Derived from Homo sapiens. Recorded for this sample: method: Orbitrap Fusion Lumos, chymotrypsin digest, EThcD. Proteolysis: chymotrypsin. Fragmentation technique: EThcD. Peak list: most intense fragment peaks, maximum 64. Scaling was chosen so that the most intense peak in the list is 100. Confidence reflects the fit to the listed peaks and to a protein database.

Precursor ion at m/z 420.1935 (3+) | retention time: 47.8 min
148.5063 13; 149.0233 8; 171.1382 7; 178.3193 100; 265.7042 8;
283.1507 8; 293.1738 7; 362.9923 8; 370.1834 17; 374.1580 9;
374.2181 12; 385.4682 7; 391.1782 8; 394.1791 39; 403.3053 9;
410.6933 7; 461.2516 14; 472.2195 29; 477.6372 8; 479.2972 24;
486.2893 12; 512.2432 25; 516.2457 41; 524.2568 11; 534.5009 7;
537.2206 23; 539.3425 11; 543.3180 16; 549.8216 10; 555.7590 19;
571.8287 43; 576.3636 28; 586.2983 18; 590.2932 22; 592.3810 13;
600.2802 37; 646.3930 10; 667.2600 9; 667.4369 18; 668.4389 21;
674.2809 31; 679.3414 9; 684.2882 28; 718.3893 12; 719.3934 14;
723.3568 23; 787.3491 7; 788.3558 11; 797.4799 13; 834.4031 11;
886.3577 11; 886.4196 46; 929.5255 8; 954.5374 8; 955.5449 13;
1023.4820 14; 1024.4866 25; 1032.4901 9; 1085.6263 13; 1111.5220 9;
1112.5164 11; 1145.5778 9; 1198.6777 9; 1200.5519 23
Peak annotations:
787.3491  y6
394.1791  y6++
374.1580  z3 +HSF
537.2206  z4 +Y
674.2809  z5 +H
886.3577  z7 +DP
472.2195  b4
374.2181  c3 +LWG
586.2983  c5 +DP
723.3568  c6 +H
886.4196  c7 +Y
1023.4820  c8 +H
512.2432  c8++
555.7590  c9++ +S
Assignment: LWGDPHYHSF (99%)
Monoisotopic mass: 1257.5567 Da; Precursor error: +1.6 ppm; Cleavages seen: 7 of 9; From protein: IgGFc-binding protein (FCGBP, Q9Y6R7); Residues whose order the peaks leave open: L1-G3